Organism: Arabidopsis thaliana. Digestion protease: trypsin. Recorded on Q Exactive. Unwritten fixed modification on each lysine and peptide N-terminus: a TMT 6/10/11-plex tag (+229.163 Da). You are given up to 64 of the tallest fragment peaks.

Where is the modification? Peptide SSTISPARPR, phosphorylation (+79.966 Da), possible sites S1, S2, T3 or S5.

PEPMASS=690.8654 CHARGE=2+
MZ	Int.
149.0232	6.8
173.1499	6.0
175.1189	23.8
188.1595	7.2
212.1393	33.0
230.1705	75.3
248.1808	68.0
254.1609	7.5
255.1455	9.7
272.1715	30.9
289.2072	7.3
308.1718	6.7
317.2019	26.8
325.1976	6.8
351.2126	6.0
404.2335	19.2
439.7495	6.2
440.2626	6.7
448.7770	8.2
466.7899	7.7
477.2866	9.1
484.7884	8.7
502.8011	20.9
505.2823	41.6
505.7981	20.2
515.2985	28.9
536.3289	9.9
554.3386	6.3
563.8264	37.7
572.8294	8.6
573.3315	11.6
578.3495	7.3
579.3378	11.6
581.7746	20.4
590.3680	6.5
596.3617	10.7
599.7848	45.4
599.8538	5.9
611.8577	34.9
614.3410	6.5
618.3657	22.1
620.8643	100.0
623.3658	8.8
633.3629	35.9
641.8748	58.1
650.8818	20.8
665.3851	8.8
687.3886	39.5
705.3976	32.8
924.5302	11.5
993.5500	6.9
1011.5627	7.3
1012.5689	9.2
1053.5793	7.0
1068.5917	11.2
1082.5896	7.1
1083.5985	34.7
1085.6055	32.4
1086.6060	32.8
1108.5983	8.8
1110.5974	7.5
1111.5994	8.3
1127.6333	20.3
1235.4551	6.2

Putting the modification on S5 matches b3 at 505.2823 and b4 at 618.3657; putting it on T3 does not. ion(s): b2 at 404.2335, b3 at 505.2823 and b4 at 618.3657 | fits: S5 | does not fit: S2. Checked against b1 at 317.2019, b3 at 505.2823 and b4 at 618.3657: S5 fits, no fit for S1. The site of modification is S5; the peptide is SSTIS[Phospho]PARPR.

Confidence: near certain, 99%
Assignments: 175.1189 = y1 | 272.1715 = y2 | 596.3617 = y5 | 317.2019 = b1 | 404.2335 = b2 | 505.2823 = b3 | 618.3657 = b4 | 254.1609 = y2-H2O | 255.1455 = y2-NH3 | 579.3378 = y5-NH3 | 665.3851 = y6-H3PO4 | 440.2626 = y8-H3PO4++ | 687.3886 = b5-H3PO4 | 289.2072 = a1 | 477.2866 = a3 | 590.3680 = a4 | 641.8748 = parent-H3PO4++ | 325.1976 = internal PAR | 230.1705 = intact tag